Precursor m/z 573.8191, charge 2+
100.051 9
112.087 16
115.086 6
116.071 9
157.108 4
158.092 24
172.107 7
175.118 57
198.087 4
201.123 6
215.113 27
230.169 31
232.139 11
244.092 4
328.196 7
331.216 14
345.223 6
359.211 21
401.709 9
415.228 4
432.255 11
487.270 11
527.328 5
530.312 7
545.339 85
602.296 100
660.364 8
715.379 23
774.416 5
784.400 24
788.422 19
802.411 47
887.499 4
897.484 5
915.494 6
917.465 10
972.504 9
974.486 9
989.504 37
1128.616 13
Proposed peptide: [TMT6plex]-EQDISIGR
Match confidence: very high, 99%
Other possibilities: none found
Modifications: a TMT 6/10/11-plex tag on the N-terminus
Matched intensity: 82%
Bonds covered: 7 of 7
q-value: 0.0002
Source protein: Metalloendopeptidase (NEMVEDRAFT_v1g7293, A7T4M8)
Protein's organism: Nematostella vectensis
Observed mass: 1145.624 Da
Explained peaks: 175.12 is y1, 232.14 is y2, 345.22 is y3, 432.26 is y4, 545.34 is y5, 660.36 is y6, 788.42 is y7, 359.21 is b1, 487.27 is b2, 602.30 is b3, 715.38 is b4, 802.41 is b5, 915.49 is b6, 157.11 is y1-H2O, 158.09 is y1-NH3, 215.11 is y2-NH3, 328.20 is y3-NH3, 415.23 is y4-NH3, 527.33 is y5-H2O, 784.40 is b5-H2O, 897.48 is b6-H2O, 331.22 is a1, 774.42 is a5, 887.50 is a6, 201.12 is IS internal, 244.09 is QD internal, 112.09 is immonium R-NH3, 230.17 is intact tag

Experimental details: Source organism: Nematostella vectensis. The proteins underwent trypsin digestion. Acquisition instrument: Q Exactive.